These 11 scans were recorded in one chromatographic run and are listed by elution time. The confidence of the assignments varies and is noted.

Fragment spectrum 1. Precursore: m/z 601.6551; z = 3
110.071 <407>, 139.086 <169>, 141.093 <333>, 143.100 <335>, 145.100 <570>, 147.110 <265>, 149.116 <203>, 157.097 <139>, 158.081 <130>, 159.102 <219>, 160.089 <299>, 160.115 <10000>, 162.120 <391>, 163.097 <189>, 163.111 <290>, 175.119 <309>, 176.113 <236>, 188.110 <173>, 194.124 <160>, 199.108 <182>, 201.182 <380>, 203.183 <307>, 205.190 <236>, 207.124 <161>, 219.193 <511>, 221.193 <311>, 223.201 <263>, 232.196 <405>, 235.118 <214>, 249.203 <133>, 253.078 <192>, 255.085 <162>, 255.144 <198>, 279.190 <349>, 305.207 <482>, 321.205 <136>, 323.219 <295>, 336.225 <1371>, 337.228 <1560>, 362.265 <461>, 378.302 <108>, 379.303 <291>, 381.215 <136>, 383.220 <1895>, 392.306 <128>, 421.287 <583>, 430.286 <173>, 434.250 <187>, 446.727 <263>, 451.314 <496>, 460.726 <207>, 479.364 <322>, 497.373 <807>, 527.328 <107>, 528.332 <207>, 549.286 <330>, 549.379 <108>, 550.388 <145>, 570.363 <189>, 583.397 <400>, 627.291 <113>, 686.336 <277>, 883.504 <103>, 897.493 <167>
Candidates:
1. (+304.21)-EDHPHFADVK(+304.21) [tentative]
Labelled peaks: imm(H) at 110.071; b1 at 434.250; y1 at 451.314; b5++ at 460.726; b2 at 549.286; y2 at 550.388; b8++ at 627.291; b3 at 686.336; y5 at 883.504

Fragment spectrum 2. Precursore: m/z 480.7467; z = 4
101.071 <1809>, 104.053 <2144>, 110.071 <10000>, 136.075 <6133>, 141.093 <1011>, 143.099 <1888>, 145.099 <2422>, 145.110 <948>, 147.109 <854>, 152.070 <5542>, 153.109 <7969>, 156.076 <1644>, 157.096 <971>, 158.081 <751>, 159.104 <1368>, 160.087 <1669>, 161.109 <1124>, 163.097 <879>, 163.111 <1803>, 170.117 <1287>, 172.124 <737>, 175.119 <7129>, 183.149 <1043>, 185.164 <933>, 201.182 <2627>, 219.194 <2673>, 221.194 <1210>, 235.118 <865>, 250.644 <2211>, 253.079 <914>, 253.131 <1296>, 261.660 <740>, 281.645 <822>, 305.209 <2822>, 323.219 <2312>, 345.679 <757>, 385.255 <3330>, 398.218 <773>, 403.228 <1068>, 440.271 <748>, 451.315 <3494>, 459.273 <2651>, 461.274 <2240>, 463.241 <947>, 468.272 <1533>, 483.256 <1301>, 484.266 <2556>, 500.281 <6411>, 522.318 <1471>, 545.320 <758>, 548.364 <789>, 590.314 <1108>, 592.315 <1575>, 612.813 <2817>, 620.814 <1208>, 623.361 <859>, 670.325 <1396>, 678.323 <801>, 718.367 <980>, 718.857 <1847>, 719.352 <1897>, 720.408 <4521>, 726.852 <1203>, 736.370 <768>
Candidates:
1. (+304.21)-YP(+15.99)DNRPHGYPLDR [doubtful]
2. (+304.21)-YPDNRP(+15.99)HGYPLDR [doubtful]
3. (+304.21)-YPDNRPH(+15.99)GYPLDR [doubtful]
The doubt is over which residue is modified.
Labelled peaks (first sequence): imm(H) at 110.071; imm(Y) at 136.075; y1 at 175.119; y4++ at 250.644; cleaved tag at 305.209; y3 at 403.228; b1 at 468.272; y4-NH3 at 483.256; y4 at 500.281; y10++ at 612.813; y11++ at 670.325; y12++ at 726.852

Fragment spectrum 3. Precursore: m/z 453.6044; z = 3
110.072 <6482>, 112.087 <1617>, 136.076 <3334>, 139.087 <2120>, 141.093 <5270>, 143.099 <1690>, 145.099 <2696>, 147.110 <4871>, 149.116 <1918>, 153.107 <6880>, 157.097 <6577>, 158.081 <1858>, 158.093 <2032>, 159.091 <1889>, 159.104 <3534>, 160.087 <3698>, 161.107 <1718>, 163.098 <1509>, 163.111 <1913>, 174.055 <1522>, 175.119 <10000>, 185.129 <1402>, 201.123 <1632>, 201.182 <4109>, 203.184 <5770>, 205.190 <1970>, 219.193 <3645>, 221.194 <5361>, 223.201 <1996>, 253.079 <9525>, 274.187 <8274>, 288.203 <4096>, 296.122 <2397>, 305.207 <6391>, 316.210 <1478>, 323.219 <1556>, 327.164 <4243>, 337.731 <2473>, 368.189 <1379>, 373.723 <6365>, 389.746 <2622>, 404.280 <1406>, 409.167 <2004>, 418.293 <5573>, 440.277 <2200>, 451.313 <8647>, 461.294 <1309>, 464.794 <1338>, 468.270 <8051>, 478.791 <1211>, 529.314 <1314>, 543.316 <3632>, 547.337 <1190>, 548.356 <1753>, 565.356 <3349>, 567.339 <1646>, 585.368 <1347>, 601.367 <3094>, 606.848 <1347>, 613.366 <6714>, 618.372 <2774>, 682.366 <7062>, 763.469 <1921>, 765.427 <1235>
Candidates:
1. (+304.21)-LGRDPLEVR [confident]
Modified residues: an iTRAQ 8-plex tag on the N-terminus; Cleavages seen: 6 of 8; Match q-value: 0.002; Specificity: one end was not made by the enzyme; Order not shown by the fragments: G2-R3, P5-L6
Labelled peaks: imm(R-NH3) at 112.087; y1-NH3 at 158.093; y1 at 175.119; y2 at 274.187; b3++ at 316.210; b4++ at 373.723; b1 at 418.293; b6++ at 478.791; b7++ at 543.316; y5 at 613.366

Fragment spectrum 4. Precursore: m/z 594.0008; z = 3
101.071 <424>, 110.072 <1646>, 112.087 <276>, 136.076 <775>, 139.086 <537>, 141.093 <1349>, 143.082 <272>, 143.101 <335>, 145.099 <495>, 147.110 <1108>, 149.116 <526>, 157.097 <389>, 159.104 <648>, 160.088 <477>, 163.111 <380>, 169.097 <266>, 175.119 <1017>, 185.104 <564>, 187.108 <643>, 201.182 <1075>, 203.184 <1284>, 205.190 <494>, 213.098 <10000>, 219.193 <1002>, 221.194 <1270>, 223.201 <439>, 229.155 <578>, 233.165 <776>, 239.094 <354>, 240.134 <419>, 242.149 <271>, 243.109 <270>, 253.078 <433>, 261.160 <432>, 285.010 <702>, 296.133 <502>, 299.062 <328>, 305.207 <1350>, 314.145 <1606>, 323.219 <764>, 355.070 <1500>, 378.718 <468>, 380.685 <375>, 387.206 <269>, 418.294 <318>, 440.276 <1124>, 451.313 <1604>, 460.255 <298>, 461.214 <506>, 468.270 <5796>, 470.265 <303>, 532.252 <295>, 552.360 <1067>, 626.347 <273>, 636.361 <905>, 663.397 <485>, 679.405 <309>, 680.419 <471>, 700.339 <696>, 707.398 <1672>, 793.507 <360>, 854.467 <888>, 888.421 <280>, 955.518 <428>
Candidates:
1. FLEQQNQVLQTK(+304.21) [fairly confident]
Modified residues: an iTRAQ 8-plex tag on K12; Cleavages seen: 6 of 11; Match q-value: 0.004; Order not shown by the fragments: F1-L2, E3-Q7
Labelled peaks: imm(Q) at 101.071; a2 at 233.165; b2 at 261.160; y1 at 451.313; y2 at 552.360; y3-NH3 at 663.397; y3 at 680.419; y4 at 793.507; b7 at 888.421

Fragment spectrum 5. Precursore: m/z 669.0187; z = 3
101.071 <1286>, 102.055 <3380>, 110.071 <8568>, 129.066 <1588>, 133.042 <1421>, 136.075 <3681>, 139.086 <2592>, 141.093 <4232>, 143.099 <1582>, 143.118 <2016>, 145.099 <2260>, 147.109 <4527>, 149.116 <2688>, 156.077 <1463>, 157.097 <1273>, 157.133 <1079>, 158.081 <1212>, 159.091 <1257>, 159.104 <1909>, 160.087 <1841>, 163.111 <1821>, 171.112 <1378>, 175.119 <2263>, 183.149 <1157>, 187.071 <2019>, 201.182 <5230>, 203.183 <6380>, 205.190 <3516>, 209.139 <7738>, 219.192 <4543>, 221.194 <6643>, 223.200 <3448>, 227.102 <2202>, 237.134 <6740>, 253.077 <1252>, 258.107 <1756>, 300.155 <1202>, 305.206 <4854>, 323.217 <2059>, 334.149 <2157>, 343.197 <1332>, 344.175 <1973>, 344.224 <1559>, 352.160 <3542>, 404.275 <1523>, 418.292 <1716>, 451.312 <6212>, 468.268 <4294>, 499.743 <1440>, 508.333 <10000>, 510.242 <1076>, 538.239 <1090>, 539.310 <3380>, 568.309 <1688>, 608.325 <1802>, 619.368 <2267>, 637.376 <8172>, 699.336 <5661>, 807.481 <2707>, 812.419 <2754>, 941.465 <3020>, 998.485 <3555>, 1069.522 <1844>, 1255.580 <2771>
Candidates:
1. (+304.21)-YAC(+57.02)IEGAEGIEGK(+304.21) [confident]
Modified residues: an iTRAQ 8-plex tag on the N-terminus, carbamidomethylation on C3 and an iTRAQ 8-plex tag on K13; Cleavages seen: 12 of 12; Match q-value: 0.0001; Specificity: one end was not made by the enzyme; Order not shown by the fragments: none
Labelled peaks: imm(E) at 102.055; imm(C(cam)) at 133.042; imm(Y) at 136.075; EGA internal at 258.107; IEG internal at 300.155; y1 at 451.312; b1 at 468.268; y2 at 508.333; b2 at 539.310; y3-H2O at 619.368; y3 at 637.376; b3 at 699.336; y5 at 807.481; b4 at 812.419; b5 at 941.465; b6 at 998.485; b7 at 1069.522; b9 at 1255.580

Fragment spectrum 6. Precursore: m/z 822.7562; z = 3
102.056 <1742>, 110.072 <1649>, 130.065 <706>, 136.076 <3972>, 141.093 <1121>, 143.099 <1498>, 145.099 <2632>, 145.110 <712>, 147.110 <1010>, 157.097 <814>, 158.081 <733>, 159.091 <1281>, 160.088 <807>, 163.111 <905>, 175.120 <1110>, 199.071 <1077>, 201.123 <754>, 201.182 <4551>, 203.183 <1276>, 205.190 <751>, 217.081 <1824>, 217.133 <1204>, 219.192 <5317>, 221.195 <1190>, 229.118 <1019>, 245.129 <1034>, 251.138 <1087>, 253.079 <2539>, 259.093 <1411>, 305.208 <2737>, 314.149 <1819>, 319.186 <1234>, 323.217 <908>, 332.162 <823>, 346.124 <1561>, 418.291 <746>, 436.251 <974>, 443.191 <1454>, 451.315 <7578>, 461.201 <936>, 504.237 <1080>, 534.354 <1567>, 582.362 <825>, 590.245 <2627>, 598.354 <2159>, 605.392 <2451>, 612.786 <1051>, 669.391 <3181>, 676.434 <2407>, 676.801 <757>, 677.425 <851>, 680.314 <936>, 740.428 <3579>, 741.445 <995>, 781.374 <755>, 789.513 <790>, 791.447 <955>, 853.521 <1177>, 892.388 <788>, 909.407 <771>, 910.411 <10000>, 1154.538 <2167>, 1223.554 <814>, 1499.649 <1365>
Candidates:
1. (+304.21)-MEDTEPFSEELLAAM(+15.99)K(+304.21) picked at isotope +1 [confident]
Modified residues: an iTRAQ 8-plex tag on the N-terminus, oxidation on M15 and an iTRAQ 8-plex tag on K16; Cleavages seen: 11 of 15; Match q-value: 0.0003; Order not shown by the fragments: E2-D3, P6-F7, S8-E10
Labelled peaks: imm(E) at 102.056; PFS-H2O internal at 314.149; PFS internal at 332.162; EDT internal at 346.124; b1 at 436.251; y1 at 451.315; EPFS internal at 461.201; y2-CH4SO at 534.354; PFSEE internal at 590.245; y2 at 598.354; y3-CH4SO at 605.392; y3 at 669.391; y4-CH4SO at 676.434; b3 at 680.314; y4 at 740.428; b4 at 781.374; y5-CH4SO at 789.513; y5 at 853.521; b5-H2O at 892.388; b5 at 910.411; b7 at 1154.538; b8-H2O at 1223.554; b10 at 1499.649

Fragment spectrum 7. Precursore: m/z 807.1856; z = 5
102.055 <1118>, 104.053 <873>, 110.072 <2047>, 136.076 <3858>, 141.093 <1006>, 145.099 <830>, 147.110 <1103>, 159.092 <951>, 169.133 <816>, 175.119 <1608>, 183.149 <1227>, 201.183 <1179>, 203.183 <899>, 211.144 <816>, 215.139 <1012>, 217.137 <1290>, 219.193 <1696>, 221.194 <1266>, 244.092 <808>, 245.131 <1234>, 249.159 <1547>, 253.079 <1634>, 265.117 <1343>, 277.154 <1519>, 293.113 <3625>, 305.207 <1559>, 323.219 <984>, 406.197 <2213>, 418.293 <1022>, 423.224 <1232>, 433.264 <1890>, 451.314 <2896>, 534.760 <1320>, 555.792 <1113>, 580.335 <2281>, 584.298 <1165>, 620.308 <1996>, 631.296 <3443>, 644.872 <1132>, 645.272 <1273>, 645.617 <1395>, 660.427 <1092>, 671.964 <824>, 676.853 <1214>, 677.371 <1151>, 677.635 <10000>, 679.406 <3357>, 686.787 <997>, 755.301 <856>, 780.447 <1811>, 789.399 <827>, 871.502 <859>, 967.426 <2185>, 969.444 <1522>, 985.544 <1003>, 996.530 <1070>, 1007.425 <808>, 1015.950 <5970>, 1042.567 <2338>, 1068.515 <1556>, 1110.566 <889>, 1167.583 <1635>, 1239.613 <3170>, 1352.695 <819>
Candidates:
1. (+304.21)-GAFVTTDGGELMLYELPPVEVHSC(+57.02)DQNHPC(+57.02)QAR [fairly confident]
Modified residues: an iTRAQ 8-plex tag on the N-terminus, carbamidomethylation on C24 and carbamidomethylation on C30; Cleavages seen: 14 of 32; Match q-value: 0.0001; Specificity: one end was not made by the enzyme; Order not shown by the fragments: G1-A2, T6-D7, M12-L16, P18-V21, S23-H28, P29-A32
Labelled peaks: imm(E) at 102.055; imm(M) at 104.053; imm(H) at 110.072; imm(Y) at 136.076; y1 at 175.119; LP-CO internal at 183.149; LP internal at 211.144; LM-CO internal at 217.137; DQ internal at 244.092; LM internal at 245.131; LY-CO internal at 249.159; YE-CO internal at 265.117; LY internal at 277.154; YE internal at 293.113; LYE internal at 406.197; PPVE internal at 423.224; b2 at 433.264; b3 at 580.335; y5 at 631.296; y16+++ at 645.272; y17+++ at 677.635; b4 at 679.406; y11++ at 686.787; y12++ at 755.301; b5 at 780.447; y16++ at 967.426; b7 at 996.530; y17-NH3++ at 1007.425; y17++ at 1015.950; b9 at 1110.566; b10 at 1239.613; b11 at 1352.695

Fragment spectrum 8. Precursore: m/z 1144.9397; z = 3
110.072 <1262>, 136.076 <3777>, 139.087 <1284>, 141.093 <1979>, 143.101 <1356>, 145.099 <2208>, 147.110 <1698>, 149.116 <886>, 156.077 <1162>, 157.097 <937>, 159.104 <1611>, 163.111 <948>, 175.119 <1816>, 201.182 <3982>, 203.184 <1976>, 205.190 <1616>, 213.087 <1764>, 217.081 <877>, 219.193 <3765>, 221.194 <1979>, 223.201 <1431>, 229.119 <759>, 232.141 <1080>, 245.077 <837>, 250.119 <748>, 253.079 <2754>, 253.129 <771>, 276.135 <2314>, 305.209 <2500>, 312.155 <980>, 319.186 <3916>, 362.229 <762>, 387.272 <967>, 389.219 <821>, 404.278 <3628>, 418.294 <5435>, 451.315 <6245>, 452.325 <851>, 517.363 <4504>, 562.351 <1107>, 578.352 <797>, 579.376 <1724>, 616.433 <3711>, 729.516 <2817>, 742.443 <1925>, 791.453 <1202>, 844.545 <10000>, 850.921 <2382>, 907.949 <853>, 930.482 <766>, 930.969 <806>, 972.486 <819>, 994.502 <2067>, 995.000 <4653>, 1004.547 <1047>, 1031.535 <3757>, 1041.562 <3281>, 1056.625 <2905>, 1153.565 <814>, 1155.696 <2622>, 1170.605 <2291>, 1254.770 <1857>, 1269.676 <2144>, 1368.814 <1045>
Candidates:
1. (+304.21)-LVVLDPDVVNYN(+0.98)EFQIVEGNQYQK(+304.21) [tentative]
2. (+304.21)-LVVLDPDVVNYNEFQIVEGNQYQK(+304.21) picked at isotope +1 [doubtful]
3. (+304.21)-LVVLDPDVVNYNEFQ(+0.98)IVEGNQYQK(+304.21) [doubtful]
4. (+304.21)-LVVLDPDVVN(+0.98)YNEFQIVEGNQYQK(+304.21) [doubtful]
Either deamidation, or the instrument picked a heavier isotope.
Labelled peaks (first sequence): imm(Y) at 136.076; DP internal at 213.087; N(+0.98)E-CO internal at 217.081; LD internal at 229.119; N(+0.98)E internal at 245.077; FQ internal at 276.135; PDV internal at 312.155; FQI internal at 389.219; b1 at 418.294; y1 at 451.315; b2 at 517.363; y2-NH3 at 562.351; y2 at 579.376; b3 at 616.433; b4 at 729.516; y3 at 742.443; b5 at 844.545; y6 at 1041.562; b7 at 1056.625; y7-NH3 at 1153.565; b8 at 1155.696; y7 at 1170.605; b9 at 1254.770; y8 at 1269.676; b10 at 1368.814

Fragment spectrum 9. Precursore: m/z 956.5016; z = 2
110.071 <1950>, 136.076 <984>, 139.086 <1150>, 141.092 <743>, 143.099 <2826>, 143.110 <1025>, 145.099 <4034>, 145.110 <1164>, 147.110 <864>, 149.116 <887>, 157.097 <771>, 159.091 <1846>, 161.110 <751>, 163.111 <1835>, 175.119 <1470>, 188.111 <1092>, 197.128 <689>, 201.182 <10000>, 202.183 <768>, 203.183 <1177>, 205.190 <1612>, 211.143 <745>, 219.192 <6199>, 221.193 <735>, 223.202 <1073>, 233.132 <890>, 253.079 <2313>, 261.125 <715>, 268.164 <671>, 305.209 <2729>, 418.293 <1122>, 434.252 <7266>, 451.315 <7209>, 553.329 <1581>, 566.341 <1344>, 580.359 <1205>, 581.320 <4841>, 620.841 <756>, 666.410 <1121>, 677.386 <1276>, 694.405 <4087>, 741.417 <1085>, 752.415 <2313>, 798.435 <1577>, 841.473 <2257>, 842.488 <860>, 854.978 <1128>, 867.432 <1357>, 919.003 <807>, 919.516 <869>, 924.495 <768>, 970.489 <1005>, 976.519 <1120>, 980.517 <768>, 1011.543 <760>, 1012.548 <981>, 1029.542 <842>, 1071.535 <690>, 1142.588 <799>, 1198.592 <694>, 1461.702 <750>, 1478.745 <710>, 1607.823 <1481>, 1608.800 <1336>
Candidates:
1. (+304.21)-EFLFTSMWDK(+304.21) [confident]
Modified residues: an iTRAQ 8-plex tag on the N-terminus and an iTRAQ 8-plex tag on K10; Cleavages seen: 9 of 9; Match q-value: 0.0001; Specificity: one end was not made by the enzyme; Order not shown by the fragments: none
Labelled peaks: imm(W) at 159.091; cleaved tag at 305.209; b1 at 434.252; y1 at 451.315; a2 at 553.329; y2 at 566.341; b2 at 581.320; a3 at 666.410; b3 at 694.405; y3 at 752.415; b4 at 841.473; b5-H2O at 924.495; y5 at 970.489; b6-H2O at 1011.543; b6 at 1029.542; y6 at 1071.535; b7-H2O at 1142.588; b9 at 1461.702; y9 at 1478.745

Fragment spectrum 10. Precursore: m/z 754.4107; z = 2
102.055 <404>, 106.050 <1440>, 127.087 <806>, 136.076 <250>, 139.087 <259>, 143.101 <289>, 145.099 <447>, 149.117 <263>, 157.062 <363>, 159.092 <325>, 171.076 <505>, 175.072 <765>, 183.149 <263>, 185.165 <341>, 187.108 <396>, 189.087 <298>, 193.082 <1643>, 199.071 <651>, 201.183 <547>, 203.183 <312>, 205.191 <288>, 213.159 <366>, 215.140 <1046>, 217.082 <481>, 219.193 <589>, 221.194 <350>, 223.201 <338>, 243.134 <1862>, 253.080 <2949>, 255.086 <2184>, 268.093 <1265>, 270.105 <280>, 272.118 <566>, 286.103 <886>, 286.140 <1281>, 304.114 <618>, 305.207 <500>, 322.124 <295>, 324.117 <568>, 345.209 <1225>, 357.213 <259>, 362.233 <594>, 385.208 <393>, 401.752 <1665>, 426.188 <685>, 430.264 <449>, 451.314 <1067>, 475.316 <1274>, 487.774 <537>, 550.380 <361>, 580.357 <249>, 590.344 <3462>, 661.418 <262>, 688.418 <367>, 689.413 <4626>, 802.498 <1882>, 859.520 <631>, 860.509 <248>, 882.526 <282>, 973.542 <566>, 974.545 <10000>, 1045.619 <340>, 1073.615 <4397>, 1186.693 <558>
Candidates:
1. (+304.21)-GIDVLGDVIESS [confident]
Modified residues: an iTRAQ 8-plex tag on the N-terminus; Cleavages seen: 11 of 11; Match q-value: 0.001; Specificity: one end was not made by the enzyme; Order not shown by the fragments: none
Labelled peaks: imm(E) at 102.055; y1 at 106.050; y2-H2O at 175.072; VL-CO internal at 185.165; ES-CO internal at 189.087; y2 at 193.082; ES-H2O internal at 199.071; VL internal at 213.159; IE-CO internal at 215.140; ES internal at 217.082; IE internal at 243.134; LGD internal at 286.140; y3-H2O at 304.114; y3 at 322.124; b1 at 362.233; DVLG internal at 385.208; b2 at 475.316; b3 at 590.344; a4 at 661.418; b4 at 689.413; b5 at 802.498; b6 at 859.520; b7 at 974.545; a8 at 1045.619; b8 at 1073.615; b9 at 1186.693

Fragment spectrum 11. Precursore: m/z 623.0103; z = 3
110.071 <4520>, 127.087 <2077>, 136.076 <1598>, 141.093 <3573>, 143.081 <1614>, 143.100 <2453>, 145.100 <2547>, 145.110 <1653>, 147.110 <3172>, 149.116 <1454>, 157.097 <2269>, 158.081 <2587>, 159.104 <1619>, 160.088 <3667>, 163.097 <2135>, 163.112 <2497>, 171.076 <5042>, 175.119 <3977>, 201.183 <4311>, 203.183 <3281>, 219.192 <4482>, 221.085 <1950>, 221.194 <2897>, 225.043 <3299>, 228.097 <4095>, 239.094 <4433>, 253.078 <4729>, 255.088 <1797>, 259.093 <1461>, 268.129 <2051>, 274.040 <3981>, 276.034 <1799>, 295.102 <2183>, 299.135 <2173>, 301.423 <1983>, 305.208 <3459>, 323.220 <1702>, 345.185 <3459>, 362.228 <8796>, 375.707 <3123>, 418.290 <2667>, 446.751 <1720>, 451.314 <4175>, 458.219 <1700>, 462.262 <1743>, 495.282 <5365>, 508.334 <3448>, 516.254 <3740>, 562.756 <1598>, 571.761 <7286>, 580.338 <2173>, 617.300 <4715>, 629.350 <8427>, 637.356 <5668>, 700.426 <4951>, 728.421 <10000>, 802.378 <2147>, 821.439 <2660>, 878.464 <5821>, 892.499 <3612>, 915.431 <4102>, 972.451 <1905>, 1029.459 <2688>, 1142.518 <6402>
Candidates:
1. (+304.21)-GFAGP(+15.99)AGPP(+15.99)GVDGK(+304.21) [leaning]
Labelled peaks: cleaved tag at 305.208; b1 at 362.228; y6++ at 446.751; y1 at 451.314; y7++ at 495.282; y2 at 508.334; b3 at 580.338; b4 at 637.356; b6 at 821.439; b7 at 878.464; y6 at 892.499

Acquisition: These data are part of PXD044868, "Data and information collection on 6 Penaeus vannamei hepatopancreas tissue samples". Sampled organism(s): Penaeus vannamei. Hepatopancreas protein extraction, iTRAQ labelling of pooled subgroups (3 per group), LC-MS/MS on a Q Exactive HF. Conditions of this sample: material: hepatopancreas; treatment: white spot syndrome virus infection; time: 12 h post infection. The protein sample was treated with trypsin for digestion. Instrument | Q Exactive HF.